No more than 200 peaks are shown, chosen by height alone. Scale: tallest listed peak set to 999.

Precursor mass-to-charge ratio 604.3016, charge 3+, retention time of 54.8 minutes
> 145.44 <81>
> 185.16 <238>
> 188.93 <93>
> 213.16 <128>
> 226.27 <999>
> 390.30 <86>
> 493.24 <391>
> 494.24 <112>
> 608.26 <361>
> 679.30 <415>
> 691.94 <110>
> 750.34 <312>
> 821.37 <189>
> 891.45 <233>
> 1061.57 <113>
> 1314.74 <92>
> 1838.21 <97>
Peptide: LVSPHEVEVAAADGSSSR (probable)
Mods: none
Elemental formula: C75H123N23O29
Precursor error: -1.5 ppm
Intensity explained: 62%
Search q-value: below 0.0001
Taxon: Chlamydomonas reinhardtii
Precursor neutral mass: 1809.883 Da
Peaks accounted for:
a2 185.16
b2 213.16
y5 493.24
y5 13C 494.24
y6 608.26
y7 679.30
y8 750.34
y9 821.37
b8 891.45
b10 1061.57

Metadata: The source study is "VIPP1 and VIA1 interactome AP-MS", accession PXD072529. Species listed for the study: Synechocystis sp. PCC 6803 and Chlamydomonas reinhardtii. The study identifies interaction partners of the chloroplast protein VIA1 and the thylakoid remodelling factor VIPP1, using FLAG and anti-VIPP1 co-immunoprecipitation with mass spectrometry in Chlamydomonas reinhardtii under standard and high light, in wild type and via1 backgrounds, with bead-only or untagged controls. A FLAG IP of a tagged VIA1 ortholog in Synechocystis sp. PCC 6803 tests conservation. Sample details: extract: co-immunoprecipitation eluate, in-gel trypsin digest. The protease here was trypsin. Note that fragmentation was by HCD.